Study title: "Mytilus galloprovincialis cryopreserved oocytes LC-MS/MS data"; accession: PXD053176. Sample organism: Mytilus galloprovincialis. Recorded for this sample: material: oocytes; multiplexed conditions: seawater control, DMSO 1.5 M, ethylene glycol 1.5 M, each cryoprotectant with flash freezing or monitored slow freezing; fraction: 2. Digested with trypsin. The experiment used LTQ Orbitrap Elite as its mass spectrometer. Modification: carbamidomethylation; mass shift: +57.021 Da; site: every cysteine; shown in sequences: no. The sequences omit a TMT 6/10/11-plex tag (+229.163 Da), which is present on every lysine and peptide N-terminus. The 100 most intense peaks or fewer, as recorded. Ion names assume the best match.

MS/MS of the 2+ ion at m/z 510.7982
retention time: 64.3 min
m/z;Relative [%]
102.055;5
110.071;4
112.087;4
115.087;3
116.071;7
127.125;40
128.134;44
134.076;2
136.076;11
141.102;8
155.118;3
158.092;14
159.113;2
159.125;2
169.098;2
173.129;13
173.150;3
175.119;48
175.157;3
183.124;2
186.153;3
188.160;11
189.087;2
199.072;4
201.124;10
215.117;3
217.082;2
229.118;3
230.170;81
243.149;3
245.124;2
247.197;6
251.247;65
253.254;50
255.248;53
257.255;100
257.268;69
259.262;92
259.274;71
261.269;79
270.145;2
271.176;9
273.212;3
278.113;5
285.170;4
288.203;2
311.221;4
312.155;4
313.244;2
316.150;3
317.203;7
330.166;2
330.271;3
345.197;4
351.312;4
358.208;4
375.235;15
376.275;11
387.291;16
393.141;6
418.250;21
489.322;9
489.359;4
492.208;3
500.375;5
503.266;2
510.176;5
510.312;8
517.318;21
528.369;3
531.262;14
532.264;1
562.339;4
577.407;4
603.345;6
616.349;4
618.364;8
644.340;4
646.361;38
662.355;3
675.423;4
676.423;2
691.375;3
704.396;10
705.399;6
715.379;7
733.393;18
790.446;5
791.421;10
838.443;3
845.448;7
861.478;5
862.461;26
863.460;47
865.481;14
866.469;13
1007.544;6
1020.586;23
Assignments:
* 175.119 = y1 +R
* 288.203 = y2 +L
* 375.235 = y3 +S
* 603.345 = y5 +VE
* 704.396 = y6 +T
* 317.203 = b1 +S
* 418.250 = b2 +T
* 517.318 = b3 +V
* 646.361 = b4 +E
* 733.393 = b5 +S
* 158.092 = y1-17
* 271.176 = y2-17
* 358.208 = y3-17
* 715.379 = b5-18
* 489.322 = a3
* 618.364 = a4
* 705.399 = a5
* 1020.586 = parent
* 102.055 = immonium E
* 112.087 = immonium R-17
* 230.170 = cleaved tag
* 127.125 = tag reporter
* 128.134 = tag reporter
Leading candidate: STVESLR
Match probability: 95%
Other possibilities: none found
Calculated monoisotopic mass: 1019.5814 Da; Bonds covered: 6 of 6